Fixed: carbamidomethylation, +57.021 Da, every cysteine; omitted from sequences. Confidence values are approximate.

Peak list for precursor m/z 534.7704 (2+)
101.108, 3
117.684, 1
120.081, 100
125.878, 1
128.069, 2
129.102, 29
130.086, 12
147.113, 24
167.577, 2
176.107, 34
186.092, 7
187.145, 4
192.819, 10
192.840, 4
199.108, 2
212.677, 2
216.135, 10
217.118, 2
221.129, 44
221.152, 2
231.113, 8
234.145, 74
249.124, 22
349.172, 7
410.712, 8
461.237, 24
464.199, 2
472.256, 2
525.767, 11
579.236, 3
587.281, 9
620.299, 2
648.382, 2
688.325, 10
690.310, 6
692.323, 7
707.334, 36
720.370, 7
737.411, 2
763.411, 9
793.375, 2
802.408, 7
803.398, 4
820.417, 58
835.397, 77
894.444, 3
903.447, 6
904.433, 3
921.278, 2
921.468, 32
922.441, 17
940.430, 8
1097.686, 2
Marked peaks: 147.113 y1 +K | 234.145 y2 +S | 349.172 y3 +D | 464.199 y4 +D | 620.299 y5 +R | 707.334 y6 +S | 820.417 y7 +I | 410.712 y7 2+ | 921.468 y8 +T | 461.237 y8 2+ | 249.124 b2 +FT | 720.370 b6 | 835.397 b7 +D | 129.102 y1-H2O | 130.086 y1-NH3 | 216.135 y2-H2O | 217.118 y2-NH3 | 690.310 y6-NH3 | 802.408 y7-H2O | 803.398 y7-NH3 | 903.447 y8-H2O | 231.113 b2-H2O | 221.129 a2 | 525.767 precursor-H2O 2+ | 472.256 int. ISRD | 101.108 K immonium | 120.081 F immonium
Candidate peptides:
1. FTISRDDSK, 0.70
2. FTISRDN[Deamidated]SK, 0.20
More than one peptide fits the precursor and some of the fragments.
Measured neutral mass: 1067.526 Da

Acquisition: The origin of the sample is Homo sapiens. The proteins underwent trypsin digestion. Which fragmentation method? HCD.